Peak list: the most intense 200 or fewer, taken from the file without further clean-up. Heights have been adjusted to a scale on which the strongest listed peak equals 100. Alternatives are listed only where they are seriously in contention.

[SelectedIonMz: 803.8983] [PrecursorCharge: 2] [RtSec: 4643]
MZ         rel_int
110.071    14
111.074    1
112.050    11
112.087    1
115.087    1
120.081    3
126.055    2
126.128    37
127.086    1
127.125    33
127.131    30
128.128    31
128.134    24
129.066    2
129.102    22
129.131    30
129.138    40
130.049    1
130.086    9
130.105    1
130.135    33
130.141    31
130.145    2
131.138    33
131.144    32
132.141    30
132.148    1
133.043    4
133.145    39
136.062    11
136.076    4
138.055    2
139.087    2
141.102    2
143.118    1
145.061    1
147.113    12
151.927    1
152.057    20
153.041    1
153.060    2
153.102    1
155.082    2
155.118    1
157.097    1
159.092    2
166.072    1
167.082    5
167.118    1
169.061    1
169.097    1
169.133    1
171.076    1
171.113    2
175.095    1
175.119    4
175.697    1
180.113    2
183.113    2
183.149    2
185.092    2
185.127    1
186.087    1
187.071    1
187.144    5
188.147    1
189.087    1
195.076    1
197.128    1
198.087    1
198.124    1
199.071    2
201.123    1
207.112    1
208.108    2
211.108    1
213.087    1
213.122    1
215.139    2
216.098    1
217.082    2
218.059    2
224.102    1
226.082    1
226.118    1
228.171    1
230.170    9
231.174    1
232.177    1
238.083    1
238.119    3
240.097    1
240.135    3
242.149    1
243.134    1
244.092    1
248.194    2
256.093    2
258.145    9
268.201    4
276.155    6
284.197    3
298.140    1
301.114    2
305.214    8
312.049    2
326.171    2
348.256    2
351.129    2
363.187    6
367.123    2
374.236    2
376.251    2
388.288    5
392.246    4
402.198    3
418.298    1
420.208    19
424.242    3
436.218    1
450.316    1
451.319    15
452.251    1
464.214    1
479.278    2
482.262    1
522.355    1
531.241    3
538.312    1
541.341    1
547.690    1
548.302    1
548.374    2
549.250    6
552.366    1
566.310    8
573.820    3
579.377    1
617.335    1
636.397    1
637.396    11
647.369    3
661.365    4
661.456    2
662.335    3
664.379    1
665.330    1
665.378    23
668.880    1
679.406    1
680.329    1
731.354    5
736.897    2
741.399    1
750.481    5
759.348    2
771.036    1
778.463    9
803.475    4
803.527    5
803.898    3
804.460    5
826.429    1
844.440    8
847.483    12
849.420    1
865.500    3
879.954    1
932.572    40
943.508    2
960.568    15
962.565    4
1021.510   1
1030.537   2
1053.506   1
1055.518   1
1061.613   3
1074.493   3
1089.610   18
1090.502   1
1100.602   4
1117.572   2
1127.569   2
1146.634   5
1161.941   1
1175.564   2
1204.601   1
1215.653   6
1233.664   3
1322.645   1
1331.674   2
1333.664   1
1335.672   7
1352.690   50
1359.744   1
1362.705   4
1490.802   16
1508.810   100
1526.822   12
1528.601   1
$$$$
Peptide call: not identified

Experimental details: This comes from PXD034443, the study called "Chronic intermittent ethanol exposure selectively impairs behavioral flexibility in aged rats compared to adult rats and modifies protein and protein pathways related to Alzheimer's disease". The material is from Rattus norvegicus. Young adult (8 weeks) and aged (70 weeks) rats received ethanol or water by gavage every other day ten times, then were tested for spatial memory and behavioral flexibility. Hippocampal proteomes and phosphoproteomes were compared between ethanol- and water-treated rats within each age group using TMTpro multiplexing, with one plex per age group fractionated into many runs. The sample: material: hippocampus; time: young adult (8 weeks old at start); extract: phosphopeptide enrichment; tmt mix: ethanol gavage and water gavage rats; fraction: 10. Peptides were produced with trypsin as the protease. These spectra were measured on Q Exactive HF.